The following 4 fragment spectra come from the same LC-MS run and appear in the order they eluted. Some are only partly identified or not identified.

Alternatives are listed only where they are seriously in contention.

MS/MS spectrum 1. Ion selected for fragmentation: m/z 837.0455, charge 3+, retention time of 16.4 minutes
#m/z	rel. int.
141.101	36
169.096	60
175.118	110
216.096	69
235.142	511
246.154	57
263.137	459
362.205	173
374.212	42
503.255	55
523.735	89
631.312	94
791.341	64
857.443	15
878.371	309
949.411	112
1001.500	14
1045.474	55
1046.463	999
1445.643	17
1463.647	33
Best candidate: YVVVSHTAGSSC[+57.0215]NTPASC[+57.0215]QQ[+0.9840]QAR
Estimated confidence: 80%
Not ruled out: YVVVSHTAGSSC[+57.0215]NTPASC[+57.0215]QQQ[+0.9840]AR (10%); YVVVSHTAGSSC[+57.0215]NTPASC[+57.0215]Q[+0.9840]QQAR (5%)
Peak identities (best match): 175.118 (y1 +R), 246.154 (y2 +A), 374.212 (y3 +Q), 503.255 (y4 +Q[+0.9840]), 631.312 (y5 +Q), 791.341 (y6 +C[+57.0215]), 878.371 (y7 +S), 949.411 (y8 +A), 1046.463 (y9 +P), 523.735 (y9^2), 263.137 (b2 +YV), 362.205 (b3 +V), 857.443 (b8), 1001.500 (b10 +GS), 1463.647 (b14), 1445.643 (b14-H2O), 235.142 (a2), 141.101 (PA-CO internal), 169.096 (PA internal), 216.096 (NT internal)

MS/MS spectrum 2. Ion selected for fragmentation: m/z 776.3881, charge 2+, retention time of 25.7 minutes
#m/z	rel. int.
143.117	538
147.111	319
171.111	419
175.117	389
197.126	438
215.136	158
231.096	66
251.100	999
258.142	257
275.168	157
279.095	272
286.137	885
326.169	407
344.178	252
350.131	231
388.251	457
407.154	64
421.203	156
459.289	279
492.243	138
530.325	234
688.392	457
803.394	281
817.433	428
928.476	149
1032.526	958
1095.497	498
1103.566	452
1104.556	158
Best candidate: GLDYASQQ[+0.9840]GTAALQK
Estimated confidence: 99%
Elemental formula: C66H106N18O25 | Cleavages seen: 11 of 14 | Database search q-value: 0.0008
Peak identities: 147.111 (y1 +K), 275.168 (y2 +Q), 388.251 (y3 +L), 459.289 (y4 +A), 530.325 (y5 +A), 688.392 (y7 +GT), 817.433 (y8 +Q[+0.9840]), 1032.526 (y10 +SQ), 1103.566 (y11 +A), 171.111 (b2 +GL), 286.137 (b3 +D), 143.117 (a2), 258.142 (a3), 251.100 (DY-CO internal), 279.095 (DY internal), 350.131 (DYA internal)

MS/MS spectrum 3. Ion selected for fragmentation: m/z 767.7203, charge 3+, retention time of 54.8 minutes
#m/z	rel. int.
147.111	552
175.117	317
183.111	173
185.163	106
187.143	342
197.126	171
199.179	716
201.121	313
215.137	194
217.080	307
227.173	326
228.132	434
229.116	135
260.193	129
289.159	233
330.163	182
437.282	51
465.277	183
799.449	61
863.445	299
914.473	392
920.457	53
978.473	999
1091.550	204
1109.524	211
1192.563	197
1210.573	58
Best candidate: IITHPNFN[+0.9840]GNTLDN[+0.9840]DIM[+15.9949]LIK
Estimated confidence: 65%
Not ruled out: IITHPNFNGN[+0.9840]TLDN[+0.9840]DIM[+15.9949]LIK (10%); IITHPN[+0.9840]FNGNTLDN[+0.9840]DIM[+15.9949]LIK (10%)
Peak identities (best match): 147.111 (y1 +K), 260.193 (y2 +I), 187.143 (y3^2 +L), 863.445 (y7), 978.473 (y8 +D), 1091.550 (y9 +L), 227.173 (b2 +II), 465.277 (b4 +TH), 1109.524 (b10), 1210.573 (b11 +T), 799.449 (y7-CH4SO), 914.473 (y8-CH4SO), 920.457 (b8-H2O), 1192.563 (b11-H2O), 199.179 (a2), 437.282 (a4), 197.126 (IT-H2O internal), 201.121 (LD-CO internal), 215.137 (IT internal), 229.116 (LD internal), 330.163 (TLD internal)

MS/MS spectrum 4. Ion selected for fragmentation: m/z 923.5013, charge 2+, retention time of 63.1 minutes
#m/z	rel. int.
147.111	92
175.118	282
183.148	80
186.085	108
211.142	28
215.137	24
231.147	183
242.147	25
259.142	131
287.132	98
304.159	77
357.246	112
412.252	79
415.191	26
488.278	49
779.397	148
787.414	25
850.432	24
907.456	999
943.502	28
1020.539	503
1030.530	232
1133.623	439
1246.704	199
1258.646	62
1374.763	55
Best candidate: EIVEKILSVADSNKDGK at M+1
Estimated confidence: 50%
Not ruled out: TIPRENIKGFSDAEIR (20%)
Peak identities (best match): 147.111 (y1 +K), 1374.763 (y13), 215.137 (a2)

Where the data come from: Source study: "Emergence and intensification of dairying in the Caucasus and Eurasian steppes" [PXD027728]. The sample derives from Homo sapiens. The study examines ancient dental calculus proteomes from 45 individuals spanning the Neolithic to Greco-Roman periods in the Pontic-Caspian steppe and neighbouring regions. The aim is to trace the emergence and intensification of dairying among early steppe pastoralists, with extraction blanks processed alongside the samples. Sample details: material: dental calculus. The digest was prepared with trypsin. What were the spectra measured on? Q Exactive.